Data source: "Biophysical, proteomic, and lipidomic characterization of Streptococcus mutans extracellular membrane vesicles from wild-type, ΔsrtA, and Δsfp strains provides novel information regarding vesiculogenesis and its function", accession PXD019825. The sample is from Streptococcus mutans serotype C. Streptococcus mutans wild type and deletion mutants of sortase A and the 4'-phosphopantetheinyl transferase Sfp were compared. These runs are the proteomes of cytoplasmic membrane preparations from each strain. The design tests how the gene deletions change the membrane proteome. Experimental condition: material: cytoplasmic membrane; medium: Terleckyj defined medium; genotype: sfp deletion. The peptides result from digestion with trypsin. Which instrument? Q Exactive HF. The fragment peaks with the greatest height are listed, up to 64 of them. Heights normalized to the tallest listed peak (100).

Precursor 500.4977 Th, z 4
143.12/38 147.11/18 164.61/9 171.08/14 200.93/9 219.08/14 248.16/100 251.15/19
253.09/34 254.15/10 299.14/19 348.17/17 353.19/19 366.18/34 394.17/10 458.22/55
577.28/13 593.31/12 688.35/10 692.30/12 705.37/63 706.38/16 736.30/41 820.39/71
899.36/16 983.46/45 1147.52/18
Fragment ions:
m/z 147.11: y1 +K
m/z 248.16: y2 +T
m/z 705.37: y5 +WRD
m/z 353.19: y5²⁺
m/z 820.39: y6 +D
m/z 983.46: y7 +Y
m/z 593.31: b6
m/z 706.38: b7 +L
m/z 688.35: y5-NH3
m/z 251.15: int LH
m/z 253.09: int HD
m/z 366.18: int LHD
m/z 458.22: int DWR
Proposed sequence: GGLLHDLFYYDWRDTK
Conf.: strong
Chemical formula: C94H131N23O26; Calculated mass: 1997.9636 Da; Error: -0.9 ppm; Protein: HD domain-containing protein (IGS65_000170, A0AAX1K2F2); Protein positions: 65-80; Taxon: Streptococcus mutans; Precursor neutral mass: 1997.962 Da; Residues whose order the peaks leave open: G1-D6, F8-Y9, W12-D14